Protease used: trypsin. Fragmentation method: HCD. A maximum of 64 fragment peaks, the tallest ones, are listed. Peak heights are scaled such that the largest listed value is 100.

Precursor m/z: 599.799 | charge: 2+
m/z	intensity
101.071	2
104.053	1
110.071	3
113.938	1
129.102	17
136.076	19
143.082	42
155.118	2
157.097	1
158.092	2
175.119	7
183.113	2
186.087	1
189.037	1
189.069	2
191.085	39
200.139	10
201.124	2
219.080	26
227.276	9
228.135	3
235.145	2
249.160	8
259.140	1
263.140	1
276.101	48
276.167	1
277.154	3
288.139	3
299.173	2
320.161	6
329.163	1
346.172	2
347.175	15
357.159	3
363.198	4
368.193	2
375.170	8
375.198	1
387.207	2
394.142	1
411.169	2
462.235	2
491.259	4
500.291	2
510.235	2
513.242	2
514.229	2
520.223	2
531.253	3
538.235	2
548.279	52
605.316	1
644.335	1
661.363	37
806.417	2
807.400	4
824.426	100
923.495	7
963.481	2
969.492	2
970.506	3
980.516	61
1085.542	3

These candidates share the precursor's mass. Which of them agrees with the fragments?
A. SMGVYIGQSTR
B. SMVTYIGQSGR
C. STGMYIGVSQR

A, that is, SMGVYIGQSTR. Ion matches (b and y): 13 for A, 3 for B and 1 for C.

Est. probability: 99%
Labelled peaks: {"101.071": "imm. Q", "104.053": "imm. M", "129.102": "int. GV-28", "136.076": "imm. Y", "157.097": "int. GV", "158.092": "y1-17", "175.119": "y1", "186.087": "int. GQ", "189.069": "int. MG", "191.085": "a2", "219.080": "b2", "235.145": "int. VY-28", "249.160": "int. YI-28", "259.140": "y2-17", "263.140": "int. VY", "276.101": "b3", "276.167": "y2", "277.154": "int. YI", "288.139": "int. MGV", "299.173": "int. IGQ", "320.161": "int. GVY", "346.172": "y3-17", "347.175": "a4", "357.159": "b4-18", "363.198": "y3", "375.170": "b4", "462.235": "int. YIGQ", "491.259": "y4", "510.235": "a5", "520.223": "b5-18", "531.253": "y5-17", "538.235": "b5", "548.279": "y5", "644.335": "y6-17", "661.363": "y6", "806.417": "y7-18", "807.400": "y7-17", "824.426": "y7", "923.495": "y8", "963.481": "y9-17", "980.516": "y9"}